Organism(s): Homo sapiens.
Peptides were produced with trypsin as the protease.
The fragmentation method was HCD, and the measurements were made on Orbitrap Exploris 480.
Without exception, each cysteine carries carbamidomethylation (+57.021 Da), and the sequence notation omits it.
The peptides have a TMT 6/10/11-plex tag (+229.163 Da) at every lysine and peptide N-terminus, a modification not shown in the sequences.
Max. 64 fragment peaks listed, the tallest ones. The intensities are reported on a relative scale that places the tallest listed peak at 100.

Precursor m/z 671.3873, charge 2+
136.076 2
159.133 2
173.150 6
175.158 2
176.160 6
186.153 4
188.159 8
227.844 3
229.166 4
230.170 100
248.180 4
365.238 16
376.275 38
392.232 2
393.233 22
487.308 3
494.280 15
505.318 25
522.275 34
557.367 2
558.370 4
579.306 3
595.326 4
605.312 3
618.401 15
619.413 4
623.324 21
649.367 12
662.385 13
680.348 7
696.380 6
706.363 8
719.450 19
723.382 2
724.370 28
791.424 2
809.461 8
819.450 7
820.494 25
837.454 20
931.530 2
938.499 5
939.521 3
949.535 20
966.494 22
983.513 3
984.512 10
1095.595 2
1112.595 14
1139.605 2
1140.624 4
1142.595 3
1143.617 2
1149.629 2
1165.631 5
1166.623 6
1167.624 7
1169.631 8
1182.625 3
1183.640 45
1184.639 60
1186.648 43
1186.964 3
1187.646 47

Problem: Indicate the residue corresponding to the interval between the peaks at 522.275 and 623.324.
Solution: Peak-to-peak difference 101.049; matches threonine (T), residue mass 101.048.

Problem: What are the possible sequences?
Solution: YETTLEK (prob. 99%)

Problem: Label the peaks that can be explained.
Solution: 376.275 = y1, 505.318 = y2, 618.401 = y3, 719.450 = y4, 820.494 = y5, 949.535 = y6, 393.233 = b1, 522.275 = b2, 623.324 = b3, 724.370 = b4, 837.454 = b5, 966.494 = b6, 487.308 = y2-H2O, 931.530 = y6-H2O, 605.312 = b3-H2O, 706.363 = b4-H2O, 819.450 = b5-H2O, 365.238 = a1, 494.280 = a2, 595.326 = a3, 696.380 = a4, 809.461 = a5, 938.499 = a6, 662.385 = precursor-H2O(2+), 136.076 = Y immonium, 230.170 = cleaved tag

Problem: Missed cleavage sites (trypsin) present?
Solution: No.

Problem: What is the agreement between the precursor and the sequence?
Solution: Theory gives m/z 671.3869; the error is then +0.5 ppm.